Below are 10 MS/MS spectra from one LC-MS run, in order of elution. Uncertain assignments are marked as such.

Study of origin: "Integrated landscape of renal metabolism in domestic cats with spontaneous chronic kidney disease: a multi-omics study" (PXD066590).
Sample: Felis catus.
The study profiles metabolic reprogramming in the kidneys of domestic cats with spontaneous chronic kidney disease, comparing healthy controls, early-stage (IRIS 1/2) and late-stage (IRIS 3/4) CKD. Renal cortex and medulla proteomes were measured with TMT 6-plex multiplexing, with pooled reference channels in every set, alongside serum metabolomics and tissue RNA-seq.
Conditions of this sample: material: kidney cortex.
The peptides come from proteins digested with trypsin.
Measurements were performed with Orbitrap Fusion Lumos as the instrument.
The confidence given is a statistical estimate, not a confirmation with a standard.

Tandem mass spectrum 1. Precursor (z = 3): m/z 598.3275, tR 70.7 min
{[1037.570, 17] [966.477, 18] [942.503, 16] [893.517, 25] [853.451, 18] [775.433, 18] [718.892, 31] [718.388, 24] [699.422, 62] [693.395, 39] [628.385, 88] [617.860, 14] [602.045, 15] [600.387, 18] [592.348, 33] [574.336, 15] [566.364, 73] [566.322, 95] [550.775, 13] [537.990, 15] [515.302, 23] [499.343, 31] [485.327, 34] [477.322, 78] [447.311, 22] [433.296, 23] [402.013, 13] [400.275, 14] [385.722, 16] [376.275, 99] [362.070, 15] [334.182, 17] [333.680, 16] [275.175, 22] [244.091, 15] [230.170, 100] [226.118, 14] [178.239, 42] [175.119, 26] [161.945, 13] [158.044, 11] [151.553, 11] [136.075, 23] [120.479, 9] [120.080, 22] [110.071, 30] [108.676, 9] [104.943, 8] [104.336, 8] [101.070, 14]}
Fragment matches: imm Q 101.070, cleaved tag 230.170, y1 376.275, y2 477.322, b3 515.302, y3-H2O 574.336, y3 592.348, a4 600.387, b4 628.385, y4 693.395, b5 699.422, b7 942.503
Plausible peptides:
1. (tmt)-DLGLAQDSATN(deam)TK(tmt) (confident)
Monoisotopic mass: 1791.9620 Da; Mass error: -0.7 ppm; From protein: 3-hydroxyisobutyrate dehydrogenase (HIBADH, A0ABI7XB76); Location: 285-297; Protein's organism: Felis catus

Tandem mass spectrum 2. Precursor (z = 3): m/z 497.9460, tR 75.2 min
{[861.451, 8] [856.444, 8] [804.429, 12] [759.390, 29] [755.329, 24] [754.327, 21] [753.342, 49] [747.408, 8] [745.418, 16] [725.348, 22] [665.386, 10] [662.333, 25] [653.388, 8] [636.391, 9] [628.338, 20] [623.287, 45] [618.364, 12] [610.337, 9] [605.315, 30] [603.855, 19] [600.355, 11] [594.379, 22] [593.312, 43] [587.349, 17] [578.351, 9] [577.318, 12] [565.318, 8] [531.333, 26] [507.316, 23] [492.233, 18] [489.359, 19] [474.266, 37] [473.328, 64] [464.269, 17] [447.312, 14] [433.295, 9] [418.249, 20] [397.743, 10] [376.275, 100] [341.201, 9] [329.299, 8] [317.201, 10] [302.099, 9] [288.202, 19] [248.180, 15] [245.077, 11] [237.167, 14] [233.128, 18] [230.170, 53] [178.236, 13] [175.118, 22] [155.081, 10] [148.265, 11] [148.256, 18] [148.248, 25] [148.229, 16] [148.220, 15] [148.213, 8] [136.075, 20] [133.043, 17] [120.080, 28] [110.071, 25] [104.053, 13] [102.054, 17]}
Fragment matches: imm E 102.054, y1 175.118, cleaved tag 230.170, y2 288.202, b1 317.201, b2 418.249, y4 474.266, b3 531.333, y5 587.349, b4-H2O 600.355, b4 618.364, y7 745.418, b5 747.408, b6 804.429, y8-H2O 856.444
Plausible peptides:
1. (tmt)-STLSQ(deam)GTLGELR (confident)
Monoisotopic mass: 1490.8143 Da; Mass error: +1.2 ppm; From protein: Trans-1,2-dihydrobenzene-1,2-diol dehydrogenase (BAX, A0ABI7Y9R1); Location: 137-148; Protein's organism: Felis catus

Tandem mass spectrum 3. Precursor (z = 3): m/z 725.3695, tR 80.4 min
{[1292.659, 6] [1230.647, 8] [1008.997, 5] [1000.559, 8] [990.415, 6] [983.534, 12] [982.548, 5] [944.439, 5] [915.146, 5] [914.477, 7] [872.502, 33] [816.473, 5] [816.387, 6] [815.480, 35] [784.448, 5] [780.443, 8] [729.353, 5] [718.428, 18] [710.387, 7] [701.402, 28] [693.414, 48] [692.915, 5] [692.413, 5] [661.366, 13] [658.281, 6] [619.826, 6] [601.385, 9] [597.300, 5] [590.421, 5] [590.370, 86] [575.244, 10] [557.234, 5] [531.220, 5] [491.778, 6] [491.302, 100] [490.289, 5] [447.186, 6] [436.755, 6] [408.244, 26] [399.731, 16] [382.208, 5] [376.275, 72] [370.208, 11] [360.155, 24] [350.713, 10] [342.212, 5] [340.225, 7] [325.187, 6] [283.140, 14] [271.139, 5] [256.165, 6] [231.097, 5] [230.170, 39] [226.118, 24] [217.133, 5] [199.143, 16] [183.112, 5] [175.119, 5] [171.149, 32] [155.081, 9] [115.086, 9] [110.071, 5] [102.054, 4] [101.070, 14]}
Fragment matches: imm Q 101.070, imm E 102.054, internal GP 155.081, a2 171.149, b2 199.143, internal PQ 226.118, cleaved tag 230.170, internal TE 231.097, b3 256.165, internal VGN 271.139, internal QGP 283.140, internal PQV 325.187, a4 342.212, y4-H2O^2+ 350.713, internal PFD 360.155, b4 370.208, y1 376.275, internal GPQV 382.208, y5-NH3^2+ 399.731, y5^2+ 408.244, y6^2+ 436.755, internal PFDS 447.186, y2 491.302, y7-H2O^2+ 491.778, internal PFDSQ 575.244, y3 590.370, b6-NH3 597.300, y4-NH3 701.402, y4 718.428, b7 729.353, y5 815.480, b8 816.387, y6 872.502, b9 944.439, y7-H2O 982.548, y7-NH3 983.534, y7 1000.559, y9 1230.647
Plausible peptides:
1. VVGNPFDSQTEQGPQVDK(tmt) (confident)
Monoisotopic mass: 2173.0854 Da; Mass error: +0.6 ppm; From protein: Aldehyde dehydrogenase domain-containing protein (ALDH2, A0ABI8ADG5); Location: 347-364; Protein's organism: Felis catus

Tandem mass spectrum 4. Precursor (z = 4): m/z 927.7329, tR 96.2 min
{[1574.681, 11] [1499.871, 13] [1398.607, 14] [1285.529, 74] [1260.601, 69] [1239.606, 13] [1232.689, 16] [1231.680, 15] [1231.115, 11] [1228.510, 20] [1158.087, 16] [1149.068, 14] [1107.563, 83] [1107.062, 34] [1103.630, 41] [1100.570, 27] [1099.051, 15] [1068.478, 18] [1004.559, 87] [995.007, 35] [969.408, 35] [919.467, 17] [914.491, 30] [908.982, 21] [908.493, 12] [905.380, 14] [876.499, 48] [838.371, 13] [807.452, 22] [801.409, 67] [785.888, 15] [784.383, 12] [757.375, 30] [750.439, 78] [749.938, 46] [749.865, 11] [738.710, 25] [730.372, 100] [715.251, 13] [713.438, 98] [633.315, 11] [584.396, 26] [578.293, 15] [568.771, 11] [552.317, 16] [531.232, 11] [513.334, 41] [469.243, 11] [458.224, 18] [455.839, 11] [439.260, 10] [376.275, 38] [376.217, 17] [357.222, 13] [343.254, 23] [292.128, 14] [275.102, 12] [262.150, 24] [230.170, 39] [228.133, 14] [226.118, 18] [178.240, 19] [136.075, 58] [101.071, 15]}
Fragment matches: imm Q 101.071, imm Y 136.075, cleaved tag 230.170, b1 343.254, y1 376.275, y2 513.334, b3 584.396, b4 713.438, y9^2+ 749.938, y9^2+ 13C 750.439, y10^2+ 807.452, b5 876.499, b6 1004.559, b7 1103.630, y16^2+ 1107.062, y16^2+ 13C 1107.563, y17-NH3^2+ 1149.068, b8 1231.680, b8 13C 1232.689
Plausible peptides:
1. (tmt)-ILQEYQVQYTPQGDSDN(deam)GK(tmt)ENQTVHK(tmt) (likely)

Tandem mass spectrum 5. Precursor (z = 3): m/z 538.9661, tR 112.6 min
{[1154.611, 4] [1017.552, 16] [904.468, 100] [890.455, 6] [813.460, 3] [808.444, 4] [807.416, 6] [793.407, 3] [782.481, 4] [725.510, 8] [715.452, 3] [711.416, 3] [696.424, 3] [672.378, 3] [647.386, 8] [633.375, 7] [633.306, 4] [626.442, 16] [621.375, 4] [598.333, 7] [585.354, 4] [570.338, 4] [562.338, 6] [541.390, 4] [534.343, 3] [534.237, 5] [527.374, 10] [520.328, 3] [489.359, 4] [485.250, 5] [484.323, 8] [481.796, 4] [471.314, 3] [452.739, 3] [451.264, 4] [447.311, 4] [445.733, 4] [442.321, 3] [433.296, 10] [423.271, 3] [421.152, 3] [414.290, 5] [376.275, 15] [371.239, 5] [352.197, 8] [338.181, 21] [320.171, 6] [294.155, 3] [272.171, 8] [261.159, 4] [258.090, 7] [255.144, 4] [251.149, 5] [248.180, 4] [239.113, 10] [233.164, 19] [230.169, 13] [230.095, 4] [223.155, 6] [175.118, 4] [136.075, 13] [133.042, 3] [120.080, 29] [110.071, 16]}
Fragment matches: imm H 110.071, imm F 120.080, imm C(cam) 133.042, imm Y 136.075, y1 175.118, internal HI-CO 223.155, internal PC(cam)-CO 230.095, a2 233.164, internal TH 239.113, internal HI 251.149, y2-NH3 255.144, internal PC(cam) 258.090, b2 261.159, y2 272.171, internal VTH-H2O 320.171, internal VTH 338.181, internal THI 352.197, y3 371.239, internal PC(cam)Y 421.152, internal VTHI 451.264, y7^2+ 452.739, y4 484.323, internal FVTH 485.250, internal IPC(cam)Y 534.237, a5 570.338, b5 598.333, internal PC(cam)YLV 633.306, y5 647.386, b6 711.416, y6 807.416, y7 904.468, y8 1017.552, y9 1154.611
Plausible peptides:
1. LFVTHIPC(cam)YLVPR (confident)
Monoisotopic mass: 1613.8752 Da; Mass error: +0.8 ppm; From protein: Sulfotransferase (LOC101091113, A0ABI7XJ22); Location: 114-126; Protein's organism: Felis catus

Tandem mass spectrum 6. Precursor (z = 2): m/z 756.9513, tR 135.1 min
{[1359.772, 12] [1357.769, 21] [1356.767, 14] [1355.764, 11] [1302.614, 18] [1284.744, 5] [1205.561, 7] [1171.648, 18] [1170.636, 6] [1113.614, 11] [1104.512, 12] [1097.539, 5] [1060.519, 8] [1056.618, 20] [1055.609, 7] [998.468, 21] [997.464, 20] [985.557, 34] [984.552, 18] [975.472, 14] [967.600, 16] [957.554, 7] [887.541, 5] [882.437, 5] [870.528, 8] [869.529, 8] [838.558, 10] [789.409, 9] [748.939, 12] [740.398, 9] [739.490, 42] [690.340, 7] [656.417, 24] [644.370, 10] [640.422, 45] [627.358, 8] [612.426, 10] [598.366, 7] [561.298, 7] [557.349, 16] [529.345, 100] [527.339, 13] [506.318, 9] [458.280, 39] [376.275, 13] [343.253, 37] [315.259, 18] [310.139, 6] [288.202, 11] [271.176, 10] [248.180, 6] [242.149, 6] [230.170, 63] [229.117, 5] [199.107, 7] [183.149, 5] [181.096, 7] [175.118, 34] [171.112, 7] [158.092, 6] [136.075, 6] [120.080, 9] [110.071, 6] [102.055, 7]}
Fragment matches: y1-NH3 158.092, y1 175.118, cleaved tag 230.170, internal AGI 242.149, y2-NH3 271.176, y2 288.202, a1 315.259, b1 343.253, b2 458.280, y5 529.345, b3 557.349, y6 644.370, b4 656.417, b6 869.529, b6 13C 870.528, b7 984.552, y11 1170.636
Plausible peptides:
1. (tmt)-IDVVVNN(deam)AGILR (confident)
Monoisotopic mass: 1511.8874 Da; Mass error: +0.4 ppm; From protein: Hydroxysteroid 17-beta dehydrogenase 4 (HSD17B4, A0ABI7YI61); Location: 122-133; Protein's organism: Felis catus

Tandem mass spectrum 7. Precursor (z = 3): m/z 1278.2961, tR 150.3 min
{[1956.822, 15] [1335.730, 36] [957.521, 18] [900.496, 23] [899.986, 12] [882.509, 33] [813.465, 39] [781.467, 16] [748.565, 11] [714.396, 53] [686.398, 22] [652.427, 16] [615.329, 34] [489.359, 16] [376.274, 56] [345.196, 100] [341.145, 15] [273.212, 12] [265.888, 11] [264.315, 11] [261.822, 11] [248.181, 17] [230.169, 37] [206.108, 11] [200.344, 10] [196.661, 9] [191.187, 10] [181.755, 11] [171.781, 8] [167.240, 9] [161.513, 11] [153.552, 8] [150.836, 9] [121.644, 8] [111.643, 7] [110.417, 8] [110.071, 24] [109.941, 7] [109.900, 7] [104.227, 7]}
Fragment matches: imm H 110.071, cleaved tag 230.169, internal PNE 341.145, b1 345.196, y1 376.274, y2 489.359, b4 615.329, y3 652.427, a5 686.398, b5 714.396, y4 781.467, b6 813.465, y5 882.509, b7 900.496, b8 957.521, y9 1335.730
Plausible peptides:
1. (tmt)-N(deam)GVNVVSGPVFDYNYDGHFDAPNEITEYIK(tmt) (probable)
Monoisotopic mass: 3831.8674 Da; Mass error: -0.2 ppm; From protein: Ectonucleotide pyrophosphatase/phosphodiesterase family member 3 (ENPP3, A0ABI7XG65); Location: 740-769; Protein's organism: Felis catus

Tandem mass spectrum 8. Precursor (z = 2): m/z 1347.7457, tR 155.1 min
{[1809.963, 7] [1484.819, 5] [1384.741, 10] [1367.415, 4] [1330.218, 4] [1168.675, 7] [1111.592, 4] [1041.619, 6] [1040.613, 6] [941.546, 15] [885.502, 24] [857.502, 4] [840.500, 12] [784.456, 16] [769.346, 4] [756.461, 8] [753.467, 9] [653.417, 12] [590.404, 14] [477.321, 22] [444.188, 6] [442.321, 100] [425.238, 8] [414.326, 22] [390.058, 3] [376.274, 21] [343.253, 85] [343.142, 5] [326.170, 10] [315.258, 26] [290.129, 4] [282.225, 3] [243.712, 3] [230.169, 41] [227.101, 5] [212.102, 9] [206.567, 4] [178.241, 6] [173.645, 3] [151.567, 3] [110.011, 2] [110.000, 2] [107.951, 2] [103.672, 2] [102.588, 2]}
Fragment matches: internal PN 212.102, internal PE 227.101, cleaved tag 230.169, a1 315.258, internal PEV 326.170, internal PNM 343.142, b1 343.253, y1 376.274, a2 414.326, internal PEVV 425.238, b2 442.321, internal PNMT 444.188, y2 477.321, y3 590.404, b4 653.417, y4 753.467, a5 756.461, b5 784.456, y5 840.500, a6 857.502, b6 885.502, y6 941.546, y7 1040.613, y7 13C 1041.619, b8 1111.592, y8 1168.675, y10 1384.741
Plausible peptides:
1. (tmt)-LVPNMTPEVVSEQVTSYLTK(tmt) as its M+1 isotope (confident)
Monoisotopic mass: 2692.4763 Da; From protein: Cytosolic non-specific dipeptidase (CNDP2, A0ABI7X4T6); Location: 344-363; Protein's organism: Felis catus

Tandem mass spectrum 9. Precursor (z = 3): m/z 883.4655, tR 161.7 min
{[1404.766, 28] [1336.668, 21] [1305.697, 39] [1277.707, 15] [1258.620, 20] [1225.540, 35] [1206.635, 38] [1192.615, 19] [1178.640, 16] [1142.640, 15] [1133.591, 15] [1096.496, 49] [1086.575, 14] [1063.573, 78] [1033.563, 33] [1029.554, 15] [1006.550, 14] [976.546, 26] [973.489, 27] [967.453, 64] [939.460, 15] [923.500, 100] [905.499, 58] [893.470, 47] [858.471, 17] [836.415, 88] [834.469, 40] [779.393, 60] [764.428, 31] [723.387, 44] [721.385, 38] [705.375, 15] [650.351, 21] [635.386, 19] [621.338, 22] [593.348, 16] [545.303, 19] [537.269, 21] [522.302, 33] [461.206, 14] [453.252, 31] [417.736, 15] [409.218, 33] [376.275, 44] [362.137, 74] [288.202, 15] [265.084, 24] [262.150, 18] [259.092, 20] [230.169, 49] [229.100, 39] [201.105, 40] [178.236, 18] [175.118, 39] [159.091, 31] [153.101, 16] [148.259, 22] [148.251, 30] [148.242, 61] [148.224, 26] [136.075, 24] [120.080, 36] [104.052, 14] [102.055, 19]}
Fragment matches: imm E 102.055, imm F 120.080, imm W 159.091, y1 175.118, cleaved tag 230.169, y2 288.202, y4 545.303, b4 721.385, b5 834.469, y15^2+ 836.415, y7 858.471, b6 905.499, y8 973.489, b7 976.546, b8 1033.563, y9 1086.575, y11 1258.620
Plausible peptides:
1. (tmt)-WASFLAAGVEQGDLDEALQELR as its M+1 isotope (probable)
Monoisotopic mass: 2646.3492 Da

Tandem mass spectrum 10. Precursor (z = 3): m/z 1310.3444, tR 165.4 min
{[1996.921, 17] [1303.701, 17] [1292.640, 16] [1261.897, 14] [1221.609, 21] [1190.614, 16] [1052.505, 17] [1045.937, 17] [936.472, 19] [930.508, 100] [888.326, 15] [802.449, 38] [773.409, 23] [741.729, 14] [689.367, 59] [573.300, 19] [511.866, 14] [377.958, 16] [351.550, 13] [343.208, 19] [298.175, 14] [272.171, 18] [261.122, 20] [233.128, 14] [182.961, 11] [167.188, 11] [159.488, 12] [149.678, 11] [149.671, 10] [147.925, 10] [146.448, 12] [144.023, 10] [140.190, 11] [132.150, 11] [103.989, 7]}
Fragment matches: internal PY-CO 233.128, internal PY 261.122, y2 272.171, internal PVT 298.175, y3 343.208, y5 573.300, b5 689.367, y7 773.409, b6 802.449, b7 930.508, y8 936.472, b9 1190.614, y11 1221.609, y12 1292.640, b10 1303.701
Plausible peptides:
1. (tmt)-SVASDLQPYLQTLPVTTEIDSFAGIDYSLTEAPR as its M+2 isotope (probable)
Monoisotopic mass: 3926.0040 Da; From protein: Lipopolysaccharide-binding protein (LBP, A0ABI8A2Q5); Location: 204-237; Protein's organism: Felis catus